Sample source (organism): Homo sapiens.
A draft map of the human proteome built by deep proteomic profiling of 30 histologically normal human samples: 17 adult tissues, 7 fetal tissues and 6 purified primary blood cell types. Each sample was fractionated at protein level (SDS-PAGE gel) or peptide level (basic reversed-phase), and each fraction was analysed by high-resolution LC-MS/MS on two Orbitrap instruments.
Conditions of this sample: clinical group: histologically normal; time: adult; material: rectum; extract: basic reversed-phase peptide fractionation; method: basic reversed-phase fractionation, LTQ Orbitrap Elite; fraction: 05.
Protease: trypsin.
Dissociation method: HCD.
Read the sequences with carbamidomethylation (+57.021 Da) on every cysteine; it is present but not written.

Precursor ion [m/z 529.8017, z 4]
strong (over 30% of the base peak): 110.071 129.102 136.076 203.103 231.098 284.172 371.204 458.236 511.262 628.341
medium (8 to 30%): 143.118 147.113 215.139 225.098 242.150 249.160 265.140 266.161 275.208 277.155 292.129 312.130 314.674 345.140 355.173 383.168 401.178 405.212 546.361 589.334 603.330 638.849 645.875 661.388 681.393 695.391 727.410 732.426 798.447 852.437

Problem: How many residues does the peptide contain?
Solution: Length: 19 residues.

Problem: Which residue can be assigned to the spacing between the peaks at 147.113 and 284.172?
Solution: That is a gap of 137.059, so it matches histidine (H) (residue mass 137.059).

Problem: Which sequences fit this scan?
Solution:
  TENTKKVIQYLAVVASSHK (99%)

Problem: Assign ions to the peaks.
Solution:
110.071	Imm-H
129.102	y(1)-18
136.076	Imm-Y
147.113	y(1)
203.103	a(2)
225.098	SH internal
231.098	b(2)
242.150	IQ internal
249.160	YL-28 internal
265.140	y(5)(2+)
266.161	y(2)-18
277.155	YL internal
284.172	y(2)
292.129	QY internal
312.130	SSH internal
314.674	y(6)(2+)
345.140	b(3)
371.204	y(3)
383.168	ASSH internal
405.212	IQY internal
458.236	y(4)
511.262	y(5)-18
603.330	b(10)(2+)
628.341	y(6)
695.391	b(12)(2+)
727.410	y(7)
798.447	y(8)

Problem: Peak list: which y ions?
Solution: y1, y2, y3, y4, y5, y6, y7 and y8.

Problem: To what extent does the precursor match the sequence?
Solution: Calculation gives m/z 529.7995, hence an error of +4.2 ppm.

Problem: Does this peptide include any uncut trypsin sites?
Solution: 2 left uncut: after K5 and K6.

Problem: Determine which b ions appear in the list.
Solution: b2, b3, b10 and b12.